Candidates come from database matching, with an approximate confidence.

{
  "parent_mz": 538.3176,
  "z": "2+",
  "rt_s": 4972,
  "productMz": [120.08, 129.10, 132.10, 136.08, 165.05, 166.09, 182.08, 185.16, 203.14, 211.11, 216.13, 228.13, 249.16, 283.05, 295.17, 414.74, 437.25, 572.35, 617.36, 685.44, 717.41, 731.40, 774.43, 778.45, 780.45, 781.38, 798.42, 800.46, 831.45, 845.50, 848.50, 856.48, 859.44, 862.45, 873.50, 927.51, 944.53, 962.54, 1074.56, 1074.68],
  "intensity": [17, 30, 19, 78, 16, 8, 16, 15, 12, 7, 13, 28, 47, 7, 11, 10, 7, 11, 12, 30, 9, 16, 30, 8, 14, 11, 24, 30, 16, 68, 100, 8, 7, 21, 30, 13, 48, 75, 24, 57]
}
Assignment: INYLRNVAL
Estimated confidence: secure, 99%
Chemical formula: C49H82N14O13
Calculated monoisotopic mass: 1074.6186 Da
Mass error: +1.9 ppm
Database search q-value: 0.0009
Source protein: Extracellular matrix protein 1 (ECM1, Q16610)
Residues: 501-509
Observed mass: 1074.621 Da
Marked peaks: y1 (132.10); Y immonium (136.08); y2 (203.14); b2-NH3 (211.11); b2 (228.13); b7++ (437.25); y5 (572.35); y6 (685.44); b6 (774.43); a7 (845.50); y7 (848.50); b7 (873.50); b8-NH3 (927.51); b8 (944.53); y8 (962.54)

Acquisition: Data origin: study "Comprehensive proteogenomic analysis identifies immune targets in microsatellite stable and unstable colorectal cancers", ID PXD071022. The sample is from Homo sapiens. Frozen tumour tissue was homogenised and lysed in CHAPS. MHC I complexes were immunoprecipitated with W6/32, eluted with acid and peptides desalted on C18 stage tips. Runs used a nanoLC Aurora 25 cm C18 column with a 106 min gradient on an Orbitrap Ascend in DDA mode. The sample: material: primary tumor tissue (colon); clinical group: colorectal adenocarcinoma; extract: HLA class I peptides (W6/32 immunoprecipitation). No protease digestion was performed before the peptides were measured. Source instrument: Orbitrap Ascend.